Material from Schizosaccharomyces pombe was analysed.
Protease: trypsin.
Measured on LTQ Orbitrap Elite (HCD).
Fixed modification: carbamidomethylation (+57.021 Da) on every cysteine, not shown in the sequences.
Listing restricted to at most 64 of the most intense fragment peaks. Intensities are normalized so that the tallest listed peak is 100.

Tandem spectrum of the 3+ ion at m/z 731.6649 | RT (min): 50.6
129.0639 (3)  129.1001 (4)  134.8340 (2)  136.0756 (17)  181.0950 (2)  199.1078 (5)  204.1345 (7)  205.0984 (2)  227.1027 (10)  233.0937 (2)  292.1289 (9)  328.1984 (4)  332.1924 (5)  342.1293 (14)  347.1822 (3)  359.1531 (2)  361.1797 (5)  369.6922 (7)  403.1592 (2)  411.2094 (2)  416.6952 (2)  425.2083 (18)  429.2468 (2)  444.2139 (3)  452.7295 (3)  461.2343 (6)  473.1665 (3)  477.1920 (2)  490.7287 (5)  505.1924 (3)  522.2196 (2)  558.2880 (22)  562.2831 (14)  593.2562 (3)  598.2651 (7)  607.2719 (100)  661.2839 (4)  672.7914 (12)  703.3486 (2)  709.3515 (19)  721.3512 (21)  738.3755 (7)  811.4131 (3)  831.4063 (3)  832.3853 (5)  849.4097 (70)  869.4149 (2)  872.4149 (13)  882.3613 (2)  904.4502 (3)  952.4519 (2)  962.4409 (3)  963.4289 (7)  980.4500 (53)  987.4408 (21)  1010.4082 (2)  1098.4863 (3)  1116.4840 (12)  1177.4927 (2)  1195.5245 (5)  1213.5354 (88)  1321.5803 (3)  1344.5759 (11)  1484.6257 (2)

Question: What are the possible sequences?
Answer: KQATEYQMPEDYFTEQGK
P(correct): 99%

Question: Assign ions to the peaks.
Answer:
* 607.2719 = y10(2+)
* 1213.5354 = y10
* 849.4097 = b7
* 980.4500 = b8
* 558.2880 = b5
* 721.3512 = b6
* 987.4408 = y8
* 709.3515 = y6
* 425.2083 = b7(2+)
* 136.0756 = immonium Y
* 342.1293 = PED internal
* 562.2831 = y5
* 872.4149 = y7
* 672.7914 = y11(2+)
* 1116.4840 = y9
* 1344.5759 = y11
* 227.1027 = PE internal
* 292.1289 = YQ internal
* 598.2651 = y10-H2O(2+)
* 963.4289 = b8-NH3
* 204.1345 = y2
* 461.2343 = y4
* 332.1924 = y3
* 490.7287 = b8(2+)
* 199.1078 = PE-CO internal
* 1195.5245 = y10-H2O
* 361.1797 = b6(2+)
* 832.3853 = b7-NH3
* 328.1984 = b3
* 661.2839 = b11(2+)
* 831.4063 = b7-H2O
* 962.4409 = b8-H2O
* 505.1924 = PEDY internal
* 1321.5803 = b11
* 473.1665 = MPED internal
* 429.2468 = b4
* 522.2196 = TEYQ internal
* 416.6952 = b7-NH3(2+)
* 359.1531 = TEQ internal
* 1484.6257 = b12
* 952.4519 = a8

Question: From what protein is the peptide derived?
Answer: Pre-mRNA-splicing factor ATP-dependent RNA helicase-like protein cdc28 (cdc28, Q10752), residues 297 to 314.

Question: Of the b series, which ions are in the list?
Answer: b3, b4, b5, b6, b7, b8, b11 and b12.